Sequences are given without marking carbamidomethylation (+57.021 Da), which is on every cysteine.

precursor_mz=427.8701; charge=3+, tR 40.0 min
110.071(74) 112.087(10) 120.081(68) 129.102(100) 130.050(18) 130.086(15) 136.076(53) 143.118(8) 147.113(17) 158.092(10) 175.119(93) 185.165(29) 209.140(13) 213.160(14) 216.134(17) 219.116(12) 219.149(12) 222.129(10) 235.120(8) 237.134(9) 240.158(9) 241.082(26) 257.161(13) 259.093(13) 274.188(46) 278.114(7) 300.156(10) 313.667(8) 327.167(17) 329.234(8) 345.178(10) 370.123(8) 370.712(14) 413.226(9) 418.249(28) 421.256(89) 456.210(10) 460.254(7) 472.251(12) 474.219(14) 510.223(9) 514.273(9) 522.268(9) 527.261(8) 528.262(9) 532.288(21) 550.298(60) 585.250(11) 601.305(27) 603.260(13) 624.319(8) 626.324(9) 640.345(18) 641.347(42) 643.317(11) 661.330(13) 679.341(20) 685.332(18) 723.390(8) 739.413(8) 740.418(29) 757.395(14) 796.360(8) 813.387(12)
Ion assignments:
R-NH3 immonium: 112.087
F immonium: 120.081
y1-NH3: 158.092
y1: 175.119
b2: 216.134
y2-NH3: 257.161
y2: 274.188
b3-H2O: 327.167
b3: 345.178
y3: 421.256
b4-H2O: 456.210
b4: 474.219
y4-H2O: 532.288
y4: 550.298
b5-H2O: 585.250
b5: 603.260
y5-H2O: 661.330
y5: 679.341
Top candidate: SKEEEEEFVR
Estimated probability: 0.99
Lower-ranked matches: none
Modified residues: none; Matched intensity: 40%; Cleavages seen: 8 of 9; Observed mass: 1280.588 Da; Order taken from the database: S1-K2

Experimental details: Proteolytic enzyme: trypsin. Data were collected with HCD fragmentation on Orbitrap Exploris 480.